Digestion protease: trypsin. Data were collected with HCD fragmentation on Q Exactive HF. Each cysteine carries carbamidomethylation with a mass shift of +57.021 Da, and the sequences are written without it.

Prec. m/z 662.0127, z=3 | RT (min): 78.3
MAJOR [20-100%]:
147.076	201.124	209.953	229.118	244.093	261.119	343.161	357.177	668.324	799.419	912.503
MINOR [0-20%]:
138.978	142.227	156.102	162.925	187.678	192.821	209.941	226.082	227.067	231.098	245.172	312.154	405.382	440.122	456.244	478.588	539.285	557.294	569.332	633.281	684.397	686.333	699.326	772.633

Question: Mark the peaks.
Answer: y1 147.08; y2 261.12; b2 229.12; b3 357.18; b4 456.24; b5 557.29; b6 686.33; b7 799.42; b8 912.50; y2-NH3 244.09; y3-NH3 343.16; y6-NH3 699.33; b5-H2O 539.29; b6-H2O 668.32; a2 201.12; int. TE 231.10

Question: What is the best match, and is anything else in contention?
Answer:
1. DIQVTEILIDQIDQVNQ	0.99

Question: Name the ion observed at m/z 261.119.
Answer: The peak at m/z 261.119 is y2: the last 2 residues (NQ), charge 1+.

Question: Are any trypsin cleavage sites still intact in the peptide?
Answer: No missed cleavages.